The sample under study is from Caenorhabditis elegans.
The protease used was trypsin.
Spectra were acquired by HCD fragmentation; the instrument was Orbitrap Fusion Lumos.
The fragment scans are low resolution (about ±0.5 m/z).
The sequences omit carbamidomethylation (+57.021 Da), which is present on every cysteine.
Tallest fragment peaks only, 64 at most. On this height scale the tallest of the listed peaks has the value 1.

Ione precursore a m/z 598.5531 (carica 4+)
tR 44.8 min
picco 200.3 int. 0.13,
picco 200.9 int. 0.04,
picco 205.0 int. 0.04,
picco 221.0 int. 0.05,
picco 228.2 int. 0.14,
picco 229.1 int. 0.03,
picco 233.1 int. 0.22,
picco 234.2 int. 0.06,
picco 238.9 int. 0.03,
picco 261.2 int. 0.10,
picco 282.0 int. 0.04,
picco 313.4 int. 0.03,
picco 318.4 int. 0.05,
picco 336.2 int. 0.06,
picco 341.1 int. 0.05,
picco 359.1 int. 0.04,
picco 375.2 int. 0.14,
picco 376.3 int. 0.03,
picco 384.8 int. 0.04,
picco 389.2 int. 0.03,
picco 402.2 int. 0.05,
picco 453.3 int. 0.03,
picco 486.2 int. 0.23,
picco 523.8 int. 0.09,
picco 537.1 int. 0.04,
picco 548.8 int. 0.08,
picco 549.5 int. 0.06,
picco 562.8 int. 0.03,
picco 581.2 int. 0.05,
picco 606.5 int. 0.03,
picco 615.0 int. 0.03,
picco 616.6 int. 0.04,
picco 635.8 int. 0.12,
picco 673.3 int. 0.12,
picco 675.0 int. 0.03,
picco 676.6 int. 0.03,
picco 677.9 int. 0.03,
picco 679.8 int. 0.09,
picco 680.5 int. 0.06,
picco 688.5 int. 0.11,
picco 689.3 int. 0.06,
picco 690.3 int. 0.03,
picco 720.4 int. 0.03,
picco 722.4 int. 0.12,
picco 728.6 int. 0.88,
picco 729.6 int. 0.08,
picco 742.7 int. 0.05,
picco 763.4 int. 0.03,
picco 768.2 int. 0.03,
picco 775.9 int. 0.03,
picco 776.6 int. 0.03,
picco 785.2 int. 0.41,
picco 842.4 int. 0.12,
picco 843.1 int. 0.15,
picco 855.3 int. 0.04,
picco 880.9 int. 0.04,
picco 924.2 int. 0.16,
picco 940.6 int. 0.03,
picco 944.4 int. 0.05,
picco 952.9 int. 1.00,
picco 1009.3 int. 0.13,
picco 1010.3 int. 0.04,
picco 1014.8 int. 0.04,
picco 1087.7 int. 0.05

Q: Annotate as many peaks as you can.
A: {"200.3": "a_2", "228.2": "b_2", "375.2": "b_3", "376.3": "b_3+i", "389.2": "y_3", "486.2": "y_11^3", "523.8": "y_12^3", "548.8": "y_8^2", "606.5": "y_9^2", "673.3": "y_16^3", "679.8": "y_10^2", "688.5": "y_5", "722.4": "y_17^3", "728.6": "y_11^2", "785.2": "y_12^2", "842.4": "y_13^2", "924.2": "y_14^2", "940.6": "y_7", "952.9": "y_15^2", "1009.3": "y_16^2"}

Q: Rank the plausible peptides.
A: NLFLGYDLPFDRHDWIVDR
Certainty: very high, 99%

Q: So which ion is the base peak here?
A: Ion: y_15^2. m/z: 952.9. Corresponds to the last 15 residues (GYDLPFDRHDWIVDR), charge 2+.

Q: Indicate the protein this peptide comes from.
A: Probable holocytochrome-c-type synthase (cchl-1, P53703), residues 188 to 206.